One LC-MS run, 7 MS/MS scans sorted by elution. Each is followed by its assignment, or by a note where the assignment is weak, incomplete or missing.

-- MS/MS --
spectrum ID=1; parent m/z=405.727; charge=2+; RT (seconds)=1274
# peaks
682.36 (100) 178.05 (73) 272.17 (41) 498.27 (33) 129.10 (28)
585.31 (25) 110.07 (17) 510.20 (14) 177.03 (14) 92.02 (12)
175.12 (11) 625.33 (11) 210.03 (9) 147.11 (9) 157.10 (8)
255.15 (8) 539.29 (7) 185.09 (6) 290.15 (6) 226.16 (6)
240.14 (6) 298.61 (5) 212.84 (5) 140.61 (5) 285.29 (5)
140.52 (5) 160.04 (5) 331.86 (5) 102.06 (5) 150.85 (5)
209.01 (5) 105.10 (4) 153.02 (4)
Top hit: KPSPEPR, 99%
Modifications: none
Intensity explained: 50%
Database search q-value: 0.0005
Species: Homo sapiens
Peak labels:
102.06 imm E
157.10 PS-CO internal
175.12 y1
185.09 PS internal
226.16 b2
255.15 y2-NH3
272.17 y2
498.27 y4
539.29 b5
585.31 y5
682.36 y6

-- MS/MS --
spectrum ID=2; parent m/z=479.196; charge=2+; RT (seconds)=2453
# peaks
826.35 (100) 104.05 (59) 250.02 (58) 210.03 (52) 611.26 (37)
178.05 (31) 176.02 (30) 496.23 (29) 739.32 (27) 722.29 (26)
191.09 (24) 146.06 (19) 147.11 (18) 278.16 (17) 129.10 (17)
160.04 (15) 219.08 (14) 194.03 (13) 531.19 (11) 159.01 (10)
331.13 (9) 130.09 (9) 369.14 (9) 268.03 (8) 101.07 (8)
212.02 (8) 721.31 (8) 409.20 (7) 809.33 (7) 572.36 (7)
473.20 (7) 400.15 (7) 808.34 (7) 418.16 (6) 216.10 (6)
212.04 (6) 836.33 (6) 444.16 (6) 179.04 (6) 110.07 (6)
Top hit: MSQDSMMK, 99%
Modifications: none
Intensity explained: 59%
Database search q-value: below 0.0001
Species: Homo sapiens
Peak labels:
101.07 imm Q
104.05 imm M
129.10 y1-H2O
130.09 y1-NH3
147.11 y1
191.09 a2
216.10 SQ internal
219.08 b2
278.16 y2
331.13 SQD internal
409.20 y3
418.16 SQDS internal
444.16 b4-H2O
496.23 y4
531.19 b5-H2O
611.26 y5
721.31 y6-H2O
722.29 y6-NH3
739.32 y6
808.34 y7-H2O
826.35 y7

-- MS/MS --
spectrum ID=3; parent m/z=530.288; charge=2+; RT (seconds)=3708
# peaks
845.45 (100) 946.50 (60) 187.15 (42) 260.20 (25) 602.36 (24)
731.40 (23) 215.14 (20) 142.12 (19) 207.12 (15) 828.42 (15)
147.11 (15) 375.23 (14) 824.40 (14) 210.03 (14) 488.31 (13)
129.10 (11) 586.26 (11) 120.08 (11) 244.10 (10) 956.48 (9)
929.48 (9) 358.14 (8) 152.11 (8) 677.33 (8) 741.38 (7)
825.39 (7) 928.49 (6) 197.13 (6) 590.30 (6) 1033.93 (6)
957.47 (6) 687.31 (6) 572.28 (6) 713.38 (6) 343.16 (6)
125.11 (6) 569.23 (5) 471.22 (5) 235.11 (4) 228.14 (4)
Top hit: LTNENLDLK, 99%
Modifications: none
Intensity explained: 72%
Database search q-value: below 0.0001
Species: Homo sapiens
Peak labels:
129.10 y1-H2O
147.11 y1
187.15 a2
197.13 b2-H2O
215.14 b2
228.14 NL internal
244.10 NE internal
260.20 y2
343.16 NLD internal
358.14 NEN internal
375.23 y3
471.22 NENL internal
488.31 y4
572.28 b5
602.36 y5
731.40 y6
828.42 y7-NH3
845.45 y7
928.49 y8-H2O
929.48 y8-NH3
946.50 y8

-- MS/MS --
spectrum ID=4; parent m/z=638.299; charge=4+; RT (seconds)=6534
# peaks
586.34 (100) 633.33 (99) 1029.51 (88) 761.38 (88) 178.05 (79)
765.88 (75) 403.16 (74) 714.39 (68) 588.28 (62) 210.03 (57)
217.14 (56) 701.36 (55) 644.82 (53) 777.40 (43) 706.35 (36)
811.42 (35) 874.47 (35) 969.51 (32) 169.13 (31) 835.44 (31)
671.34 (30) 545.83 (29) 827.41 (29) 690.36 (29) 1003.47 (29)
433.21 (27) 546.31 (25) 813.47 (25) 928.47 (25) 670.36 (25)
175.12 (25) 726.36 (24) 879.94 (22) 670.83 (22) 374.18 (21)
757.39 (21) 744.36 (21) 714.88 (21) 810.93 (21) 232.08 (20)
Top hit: DTINTSC(cam)DIELLAAC(cam)REEFHR, 90%
Modifications: carbamidomethylation on C7 and carbamidomethylation on C15
Intensity explained: 19%
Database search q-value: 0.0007
Species: Homo sapiens
Peak labels:
175.12 y1
588.28 y9++
644.82 y10++
701.36 y11++
765.88 y12++
879.94 y14++
1003.47 y16++

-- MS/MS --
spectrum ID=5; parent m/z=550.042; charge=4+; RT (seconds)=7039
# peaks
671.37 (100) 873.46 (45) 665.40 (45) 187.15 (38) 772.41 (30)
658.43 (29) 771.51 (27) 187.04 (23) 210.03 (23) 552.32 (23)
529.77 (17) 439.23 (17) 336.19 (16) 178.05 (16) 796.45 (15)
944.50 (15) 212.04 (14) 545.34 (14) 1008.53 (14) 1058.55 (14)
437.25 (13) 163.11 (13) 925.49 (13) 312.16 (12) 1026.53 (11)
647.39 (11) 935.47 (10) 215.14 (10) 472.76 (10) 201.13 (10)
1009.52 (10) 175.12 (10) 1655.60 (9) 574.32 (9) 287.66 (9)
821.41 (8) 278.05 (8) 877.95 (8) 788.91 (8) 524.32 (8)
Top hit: TSLHLLMETLNATTPHYVR, 99%
Modifications: none
Intensity explained: 68%
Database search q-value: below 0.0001
Species: Homo sapiens
Peak labels:
175.12 y1
187.15 TL-CO internal
201.13 SL internal
215.14 TL internal
287.66 y4++
336.19 y5++
437.25 y3
439.23 b4
472.76 y8++
524.32 a5
529.77 y9++
552.32 b5
574.32 y4
647.39 b6-H2O
665.40 b6
671.37 y5
772.41 y6
796.45 b7
873.46 y7
925.49 b8
944.50 y8
1008.53 b9-H2O
1026.53 b9
1058.55 y9

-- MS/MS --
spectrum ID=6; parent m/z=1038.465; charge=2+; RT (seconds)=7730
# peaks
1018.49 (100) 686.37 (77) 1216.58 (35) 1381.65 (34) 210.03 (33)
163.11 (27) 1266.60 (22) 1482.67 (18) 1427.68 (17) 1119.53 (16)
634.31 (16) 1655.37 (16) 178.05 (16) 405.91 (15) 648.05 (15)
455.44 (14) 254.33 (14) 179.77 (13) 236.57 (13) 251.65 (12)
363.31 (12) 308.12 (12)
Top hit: FEGPYTDFTPWTTEEQK, 90%
Modifications: none
Intensity explained: 38%
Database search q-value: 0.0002
Species: Homo sapiens
Peak labels:
634.31 y5
1018.49 y8
1119.53 y9
1266.60 y10
1381.65 y11
1482.67 y12

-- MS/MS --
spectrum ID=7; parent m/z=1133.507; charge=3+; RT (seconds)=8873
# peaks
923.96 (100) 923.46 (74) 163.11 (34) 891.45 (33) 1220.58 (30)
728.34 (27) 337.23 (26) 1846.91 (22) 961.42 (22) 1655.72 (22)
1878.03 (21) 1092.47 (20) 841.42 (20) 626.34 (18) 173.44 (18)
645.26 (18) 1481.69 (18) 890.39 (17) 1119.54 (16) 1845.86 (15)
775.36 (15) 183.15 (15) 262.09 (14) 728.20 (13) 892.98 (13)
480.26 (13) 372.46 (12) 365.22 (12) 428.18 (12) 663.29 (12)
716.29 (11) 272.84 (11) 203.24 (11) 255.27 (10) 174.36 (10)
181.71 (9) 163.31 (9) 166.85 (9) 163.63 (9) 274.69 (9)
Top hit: NPTDAYLDAMM(ox)NEAPGPINFTMFLTM(ox)FGEK, 75%; else NPTDAYLDAM(ox)MNEAPGPINFTMFLTM(ox)FGEK, 15%
Species: Homo sapiens
Peak labels (first sequence):
365.22 PGPI internal
428.18 b4
480.26 y4
626.34 PGPINF internal
645.26 b6-NH3
728.34 y6
775.36 b7
841.42 y7
890.39 b8
923.46 y16++
923.96 y16++ iso1
961.42 b9
1092.47 b10
1119.54 y9
1220.58 y10
1481.69 y12
1845.86 y16

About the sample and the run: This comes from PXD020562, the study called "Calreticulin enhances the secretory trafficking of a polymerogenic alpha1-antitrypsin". The biological source of the sample is Homo sapiens. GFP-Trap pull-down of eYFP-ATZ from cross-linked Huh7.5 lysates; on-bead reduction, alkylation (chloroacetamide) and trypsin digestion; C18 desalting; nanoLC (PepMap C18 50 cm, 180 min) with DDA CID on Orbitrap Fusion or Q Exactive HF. Conditions of this sample: strain: Huh7.5; material: hepatoma cells; treatment: transfected with eYFP-ATZ; extract: GFP-Trap pull-down of eYFP-ATZ. Cleaved with trypsin. Which fragmentation method? HCD.